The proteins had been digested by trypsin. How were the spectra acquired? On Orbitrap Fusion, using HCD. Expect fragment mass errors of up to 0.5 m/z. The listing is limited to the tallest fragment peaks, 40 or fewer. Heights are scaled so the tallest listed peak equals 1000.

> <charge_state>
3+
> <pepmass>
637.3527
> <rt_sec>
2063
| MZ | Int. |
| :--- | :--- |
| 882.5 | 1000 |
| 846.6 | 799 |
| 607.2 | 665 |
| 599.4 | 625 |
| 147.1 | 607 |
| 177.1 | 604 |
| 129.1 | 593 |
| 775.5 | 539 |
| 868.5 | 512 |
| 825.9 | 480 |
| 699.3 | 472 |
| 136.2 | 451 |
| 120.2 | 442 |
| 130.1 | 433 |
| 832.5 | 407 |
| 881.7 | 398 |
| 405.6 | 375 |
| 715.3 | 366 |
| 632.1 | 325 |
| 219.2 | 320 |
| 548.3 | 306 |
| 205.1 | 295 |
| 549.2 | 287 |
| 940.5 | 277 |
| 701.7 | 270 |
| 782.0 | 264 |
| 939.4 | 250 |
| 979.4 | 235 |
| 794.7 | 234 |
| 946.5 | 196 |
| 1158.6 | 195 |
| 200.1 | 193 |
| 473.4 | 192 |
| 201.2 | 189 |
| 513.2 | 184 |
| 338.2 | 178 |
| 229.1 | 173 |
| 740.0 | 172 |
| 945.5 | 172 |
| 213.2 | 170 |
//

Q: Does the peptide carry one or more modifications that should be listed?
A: No, there is none to report.

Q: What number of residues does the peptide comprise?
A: 16 residues in total.

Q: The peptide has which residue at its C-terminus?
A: K (lysine).

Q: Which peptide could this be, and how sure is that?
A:
1. FAELRAQYVVTRDTIK (secure)

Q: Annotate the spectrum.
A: y1 at 147.1, y7 at 832.5, y9(2+) at 548.3, y13(2+) at 782.0, y14(2+) at 846.6, b2 at 219.2, b8 at 979.4, b13(2+) at 775.5, b14(2+) at 825.9, y1-H2O at 129.1, b5-H2O at 599.4, b15(2+) or y15(2+) at 882.5, imm. F at 120.2, imm. Y at 136.2

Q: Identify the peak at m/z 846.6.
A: The signal at m/z 846.6 corresponds to y14(2+), namely the last 14 residues (ELRAQYVVTRDTIK), charge 2+.

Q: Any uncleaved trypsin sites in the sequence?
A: The peptide has 2, after R5 and R12.